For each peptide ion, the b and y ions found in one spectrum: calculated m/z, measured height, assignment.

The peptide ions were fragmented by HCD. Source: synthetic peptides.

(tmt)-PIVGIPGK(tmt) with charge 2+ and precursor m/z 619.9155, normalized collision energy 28
376.276 6 y1
433.297 3 y2
440.307 24 b2
530.350 100 y3
539.375 36 b3
596.397 16 b4
643.434 6 y4
700.456 26 y5
709.481 40 b5
799.524 10 y6
912.608 2 y7

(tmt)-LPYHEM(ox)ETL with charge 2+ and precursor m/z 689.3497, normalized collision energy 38
132.102 4 y1
233.150 9 y2
343.254 47 b1
370.718 68 b4++
435.240 100 b5++
440.307 9 b2
508.757 38 b6++
573.279 17 b7++
603.370 86 b3
623.802 5 b8++
740.429 22 b4
775.329 2 y6
869.472 10 b5
1035.445 1 y8

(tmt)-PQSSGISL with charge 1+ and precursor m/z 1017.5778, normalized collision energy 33
327.223 4 b1
455.282 79 b2
542.314 56 b3
563.304 1 y6
629.346 50 b4
686.367 97 b5
799.451 100 b6
886.483 46 b7

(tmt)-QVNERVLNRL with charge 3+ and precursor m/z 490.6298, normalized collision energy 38
132.102 30 y1
358.229 100 b1
385.753 40 y6++
402.246 60 y3
428.746 70 b5++
450.275 10 y7++
457.297 70 b2
478.280 30 b6++
515.330 80 y4
534.822 30 b7++
556.830 20 y9++
571.340 50 b3
591.843 70 b8++
614.398 50 y5
700.383 30 b4

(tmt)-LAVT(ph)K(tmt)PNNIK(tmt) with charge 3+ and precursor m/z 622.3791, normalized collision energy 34
343.254 57 b1
376.276 77 y1
407.753 13 y5++
414.291 34 b2
489.360 19 y2
513.360 19 b3
526.320 16 b5++
586.382 88 y6++
603.403 24 y3
745.431 9 b9++
814.498 100 y5

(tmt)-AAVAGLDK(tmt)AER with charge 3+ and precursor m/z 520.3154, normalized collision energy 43
175.119 100 y1
301.207 39 b1
304.162 6 y2
366.732 86 y4++
372.244 77 b2
375.199 9 y3
424.245 4 y5++
471.313 64 b3
480.787 4 y6++
509.298 8 y7++
542.350 30 b4
544.817 13 y8++
592.874 20 b8++
594.351 12 y9++
599.371 53 b5
628.392 10 b9++
629.869 18 y10++
692.914 19 b10++
712.456 8 b6
732.457 11 y4
827.482 25 b7
847.484 4 y5
960.568 2 y6
1017.589 11 y7
1088.626 14 y8
1187.695 3 y9
1258.732 2 y10

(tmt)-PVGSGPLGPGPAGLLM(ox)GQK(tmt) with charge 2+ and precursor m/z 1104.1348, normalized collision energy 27
327.223 3 b1
376.276 58 y1
426.291 68 b2
483.313 21 b3
504.334 11 y2
561.356 40 y3
570.345 44 b4
627.366 60 b5
657.376 5 y11++
685.887 6 y12++
708.391 26 y4
724.419 3 b6
790.955 11 y14++
819.466 15 y15++
821.475 23 y5
837.503 98 b7
862.982 3 y16++
891.493 8 y17++
894.525 100 b8
934.559 6 y6
991.581 24 y7
1048.599 23 b10
1062.618 5 y8
1159.671 15 y9
1216.689 21 y10
1313.745 35 y11
1370.766 27 y12
1386.794 8 b14
1499.878 6 b15
1580.903 5 y14
1637.925 5 y15
1646.914 3 b16
1724.957 3 y16
1781.978 5 y17
1831.994 3 b18

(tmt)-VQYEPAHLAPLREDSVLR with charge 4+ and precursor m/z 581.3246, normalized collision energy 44
175.119 52 y1
288.203 7 y2
329.239 42 b1
457.297 100 b2
474.303 35 y4
527.780 6 b7++
542.809 9 y9++
578.328 31 y10++
589.330 8 y5
620.361 44 b3
634.870 25 y11++
703.399 8 y12++
718.373 10 y6
738.918 6 y13++
749.403 45 b4
787.444 9 y14++
846.456 15 b5
917.493 18 b6